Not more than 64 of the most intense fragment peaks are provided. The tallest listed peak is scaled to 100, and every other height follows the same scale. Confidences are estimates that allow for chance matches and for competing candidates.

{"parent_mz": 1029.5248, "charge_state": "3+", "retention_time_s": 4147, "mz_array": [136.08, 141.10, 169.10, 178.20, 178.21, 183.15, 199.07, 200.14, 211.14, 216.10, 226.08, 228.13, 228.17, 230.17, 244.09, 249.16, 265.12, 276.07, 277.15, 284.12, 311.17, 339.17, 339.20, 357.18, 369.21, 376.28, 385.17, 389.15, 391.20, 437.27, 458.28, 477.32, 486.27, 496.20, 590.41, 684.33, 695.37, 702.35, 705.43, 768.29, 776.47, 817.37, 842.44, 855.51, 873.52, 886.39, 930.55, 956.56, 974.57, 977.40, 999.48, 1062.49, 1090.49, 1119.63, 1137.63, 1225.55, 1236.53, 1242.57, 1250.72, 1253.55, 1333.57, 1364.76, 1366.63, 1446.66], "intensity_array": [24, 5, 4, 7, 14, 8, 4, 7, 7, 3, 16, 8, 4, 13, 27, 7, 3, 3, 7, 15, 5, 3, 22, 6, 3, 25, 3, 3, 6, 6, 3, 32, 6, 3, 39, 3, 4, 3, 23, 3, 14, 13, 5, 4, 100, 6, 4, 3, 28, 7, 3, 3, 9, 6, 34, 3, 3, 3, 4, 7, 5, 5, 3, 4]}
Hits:
* ENIPLQFSEDC(+57.02)LYLNIYTPADLTK(+229.16), probability 0.99
Modified residues: carbamidomethylation on C11 and a TMT 6/10/11-plex tag on K24 | Elemental formula: C137[13C]4H217N30[15N]O44S | Share of listed intensity explained: 83% | Neutral mass: 3085.553 Da | Order not shown by the fragments: E1-N2, P4-Q6, S8-C11, Y13-L14
Peak annotations:
136.08 → imm Y
141.10 → internal-PA-CO
169.10 → internal-PA
183.15 → internal-IP-CO
200.14 → internal-NI-CO
211.14 → internal-IP
216.10 → a2
226.08 → b2-H2O
228.13 → internal-NI
230.17 → cleaved tag
244.09 → b2
249.16 → internal-LY-CO
265.12 → internal-YT
276.07 → internal-DC(+57.02)
277.15 → internal-LY
284.12 → internal-PAD
339.17 → b3-H2O
339.20 → internal-PLQ
357.18 → b3
376.28 → y1
385.17 → internal-TPAD
389.15 → internal-DC(+57.02)L
391.20 → internal-YLN
437.27 → y6^2
477.32 → y2
486.27 → internal-PLQF
590.41 → y3
695.37 → b6
702.35 → internal-PLQFSE
705.43 → y4
776.47 → y5
842.44 → b7
855.51 → y6-H2O
873.52 → y6
956.56 → y7-H2O
974.57 → y7
1119.63 → y8-H2O
1137.63 → y8
1250.72 → y9
1333.57 → b11
1364.76 → y10
1446.66 → b12

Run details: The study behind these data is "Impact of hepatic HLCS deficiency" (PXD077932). Sample organism: Mus musculus. The sample: run type: fraction series; material: liver; genotype: Hlcs floxed; time: 24 h fasted; tmt mix: eGFP-injected control and iCre-injected Hlcs liver knockout; fraction: 2. Proteolysis: trypsin. Acquisition details: instrument Orbitrap Fusion Lumos, fragmentation HCD.